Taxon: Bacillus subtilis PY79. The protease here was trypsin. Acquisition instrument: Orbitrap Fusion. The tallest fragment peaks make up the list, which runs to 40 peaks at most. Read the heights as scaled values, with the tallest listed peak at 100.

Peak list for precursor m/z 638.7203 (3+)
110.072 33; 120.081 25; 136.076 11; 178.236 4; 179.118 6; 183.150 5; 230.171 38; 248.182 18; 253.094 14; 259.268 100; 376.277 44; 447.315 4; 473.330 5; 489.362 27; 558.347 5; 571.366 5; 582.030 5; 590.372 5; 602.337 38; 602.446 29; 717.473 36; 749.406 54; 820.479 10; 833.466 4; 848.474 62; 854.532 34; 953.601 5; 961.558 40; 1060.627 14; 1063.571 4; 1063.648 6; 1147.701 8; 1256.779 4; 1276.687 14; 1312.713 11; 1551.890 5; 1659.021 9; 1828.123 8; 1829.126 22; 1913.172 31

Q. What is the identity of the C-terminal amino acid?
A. K, lysine.

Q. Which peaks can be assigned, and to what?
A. imm. H = 110.07, imm. F = 120.08, intact tag = 230.17, internal HD = 253.09, y1 = 376.28, y2 = 489.36, b4 = 602.34, y3 = 602.45, y4 = 717.47, b5 = 749.41, a6 = 820.48, b6 = 848.47, y5 = 854.53, y6 = 953.60, b7 = 961.56, b8 = 1060.63, b10 = 1312.71

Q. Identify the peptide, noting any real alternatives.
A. [TMT6plex]-SLGN[Deamidated]FVLVHDIIK[TMT6plex]
Conf.: 0.95

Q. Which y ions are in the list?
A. y1, y2, y3, y4, y5 and y6.

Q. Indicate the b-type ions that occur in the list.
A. b4, b5, b6, b7, b8 and b10.